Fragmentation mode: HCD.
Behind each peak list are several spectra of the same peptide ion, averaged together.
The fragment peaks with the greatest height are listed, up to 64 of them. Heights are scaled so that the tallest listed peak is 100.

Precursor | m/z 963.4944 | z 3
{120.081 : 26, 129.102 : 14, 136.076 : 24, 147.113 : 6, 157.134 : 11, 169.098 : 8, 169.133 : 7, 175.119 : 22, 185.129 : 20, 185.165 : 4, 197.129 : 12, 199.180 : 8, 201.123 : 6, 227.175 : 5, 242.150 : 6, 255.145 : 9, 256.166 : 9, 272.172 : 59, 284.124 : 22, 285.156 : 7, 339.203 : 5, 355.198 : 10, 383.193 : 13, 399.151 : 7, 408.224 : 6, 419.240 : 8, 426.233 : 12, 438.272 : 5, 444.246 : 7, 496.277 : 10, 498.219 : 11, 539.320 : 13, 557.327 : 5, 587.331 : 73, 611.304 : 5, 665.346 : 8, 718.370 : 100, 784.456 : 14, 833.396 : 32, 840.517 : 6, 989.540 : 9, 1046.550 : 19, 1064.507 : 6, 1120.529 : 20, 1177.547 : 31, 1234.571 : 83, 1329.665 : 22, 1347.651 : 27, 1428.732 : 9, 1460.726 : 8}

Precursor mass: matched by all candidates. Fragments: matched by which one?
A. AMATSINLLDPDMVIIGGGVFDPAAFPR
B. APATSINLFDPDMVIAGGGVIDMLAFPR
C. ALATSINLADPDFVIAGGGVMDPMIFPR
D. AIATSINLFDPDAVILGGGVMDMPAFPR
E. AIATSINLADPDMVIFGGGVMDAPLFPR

(D)

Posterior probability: 99%
Fragment ions: 718.370 is y6, 1234.571 is y12, 587.331 is y5, 272.172 is y2, 833.396 is y7, 1177.547 is y11, 1347.651 is y13, 120.081 is imm(F), 284.124 is int. PDA, 1329.665 is b13, 175.119 is y1, 1120.529 is y10, 185.129 is b2, 1046.550 is b10, 784.456 is b8, 539.320 is b6-H2O, 383.193 is int. PDAV, 426.233 is b5-H2O, 157.134 is a2, 496.277 is int. PDAVI, 1428.732 is b14, 255.145 is y2-NH3, 256.166 is b3, 419.240 is y3, 199.180 is int. IL-CO, 1460.726 is y14, 169.098 is int. PA, 444.246 is b5, 399.151 is int. DPDA, 285.156 is int. LGGG, 201.123 is int. SI, 227.175 is int. IL, 339.203 is b4-H2O, 557.327 is b6